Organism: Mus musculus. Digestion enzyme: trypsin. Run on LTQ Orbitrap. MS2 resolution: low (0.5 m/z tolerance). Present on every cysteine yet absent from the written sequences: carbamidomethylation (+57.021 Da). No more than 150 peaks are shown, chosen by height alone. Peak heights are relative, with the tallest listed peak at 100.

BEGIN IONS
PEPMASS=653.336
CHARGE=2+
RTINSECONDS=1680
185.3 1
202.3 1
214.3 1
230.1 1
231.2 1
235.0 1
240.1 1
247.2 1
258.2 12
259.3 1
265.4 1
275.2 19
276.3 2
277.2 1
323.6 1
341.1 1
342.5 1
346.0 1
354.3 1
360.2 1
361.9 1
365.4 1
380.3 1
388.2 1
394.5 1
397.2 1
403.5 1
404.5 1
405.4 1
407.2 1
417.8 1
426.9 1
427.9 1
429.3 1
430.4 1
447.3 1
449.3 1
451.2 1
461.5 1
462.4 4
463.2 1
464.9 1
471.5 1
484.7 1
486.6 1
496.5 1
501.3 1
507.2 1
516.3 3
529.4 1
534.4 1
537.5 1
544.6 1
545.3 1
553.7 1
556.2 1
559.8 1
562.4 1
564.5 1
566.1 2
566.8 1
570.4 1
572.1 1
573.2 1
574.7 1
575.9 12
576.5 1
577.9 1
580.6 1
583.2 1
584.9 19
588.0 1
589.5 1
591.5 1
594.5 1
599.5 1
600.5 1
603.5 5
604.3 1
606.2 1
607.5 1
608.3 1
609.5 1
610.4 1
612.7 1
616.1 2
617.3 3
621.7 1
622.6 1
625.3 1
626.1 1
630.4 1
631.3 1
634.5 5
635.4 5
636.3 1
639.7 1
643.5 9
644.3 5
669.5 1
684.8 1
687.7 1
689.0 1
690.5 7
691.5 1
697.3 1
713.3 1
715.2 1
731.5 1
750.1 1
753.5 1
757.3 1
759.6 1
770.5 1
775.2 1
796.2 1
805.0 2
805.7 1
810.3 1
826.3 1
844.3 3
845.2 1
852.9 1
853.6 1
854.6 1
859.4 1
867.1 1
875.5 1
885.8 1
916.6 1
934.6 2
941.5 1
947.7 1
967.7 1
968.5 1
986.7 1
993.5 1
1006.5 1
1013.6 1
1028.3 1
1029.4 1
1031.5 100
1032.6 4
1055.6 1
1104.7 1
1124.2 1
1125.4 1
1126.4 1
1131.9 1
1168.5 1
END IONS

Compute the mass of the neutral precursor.
Using (m/z − 1.00728) × 2, the mass is 1304.657 Da.

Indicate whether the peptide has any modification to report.
Yes, it has a heavy SILAC label on R11.

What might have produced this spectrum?
HHPEDVEPALR[Label:13C(6)]
Reliability: 0.99

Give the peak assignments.
275.2 b2, 462.4 y4, 463.2 y4 isotope, 516.3 y9^2+, 575.9 y10-18^2+, 584.9 y10^2+, 690.5 y6, 691.5 y6 isotope, 844.3 b7, 845.2 b7 isotope, 1031.5 y9, 1032.6 y9 isotope

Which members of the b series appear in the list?
b2 and b7.

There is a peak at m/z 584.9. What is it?
The ion at m/z 584.9 is y10^2+, corresponding to the last 10 residues (HPEDVEPALR), charge 2+.

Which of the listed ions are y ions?
y4, y6, y9 and y10.